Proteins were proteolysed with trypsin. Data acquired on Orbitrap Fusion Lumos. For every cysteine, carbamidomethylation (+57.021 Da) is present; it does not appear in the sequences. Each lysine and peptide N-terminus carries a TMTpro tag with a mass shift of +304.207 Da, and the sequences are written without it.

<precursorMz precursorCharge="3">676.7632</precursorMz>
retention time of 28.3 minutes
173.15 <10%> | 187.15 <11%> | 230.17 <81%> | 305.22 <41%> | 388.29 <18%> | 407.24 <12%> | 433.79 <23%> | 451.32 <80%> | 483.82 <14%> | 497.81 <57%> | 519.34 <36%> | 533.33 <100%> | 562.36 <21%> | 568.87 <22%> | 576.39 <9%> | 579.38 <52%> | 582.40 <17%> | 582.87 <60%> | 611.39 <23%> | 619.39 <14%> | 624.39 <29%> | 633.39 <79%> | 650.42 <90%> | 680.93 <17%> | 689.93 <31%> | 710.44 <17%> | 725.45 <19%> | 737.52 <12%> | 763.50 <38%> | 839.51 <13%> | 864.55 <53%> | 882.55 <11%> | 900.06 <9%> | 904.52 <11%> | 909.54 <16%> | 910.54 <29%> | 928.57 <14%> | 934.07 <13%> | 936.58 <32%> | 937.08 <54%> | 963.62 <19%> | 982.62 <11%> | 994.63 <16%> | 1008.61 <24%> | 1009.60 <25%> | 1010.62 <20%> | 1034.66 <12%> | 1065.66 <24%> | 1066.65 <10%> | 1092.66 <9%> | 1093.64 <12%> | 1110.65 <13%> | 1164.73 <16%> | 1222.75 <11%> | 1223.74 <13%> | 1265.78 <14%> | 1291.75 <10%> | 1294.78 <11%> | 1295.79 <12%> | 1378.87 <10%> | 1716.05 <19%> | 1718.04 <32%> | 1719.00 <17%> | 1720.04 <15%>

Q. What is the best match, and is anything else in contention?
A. KEQAVTLAQK
Confidence in the match: almost certain, 99%
Close rivals: none close

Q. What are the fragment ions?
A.
mz,ion
305.22,cleaved tag
433.79,b2++
451.32,y1
497.81,b3++
533.33,b4++
562.36,y2-NH3
579.38,y2
582.87,b5++
624.39,b6-H2O++
633.39,b6++
650.42,y3
680.93,b7-H2O++
689.93,b7++
725.45,b8++
737.52,b1
763.50,y4
864.55,y5
963.62,y6
994.63,b3
1034.66,y7
1065.66,b4
1164.73,b5
1265.78,b6
1291.75,y9
1378.87,b7

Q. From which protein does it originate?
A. Succinate--CoA ligase [ADP-forming] subunit beta, mitochondrial (Sucla2, Q9Z2I9), residues 216 to 225.

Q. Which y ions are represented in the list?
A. y1, y2, y3, y4, y5, y6, y7 and y9.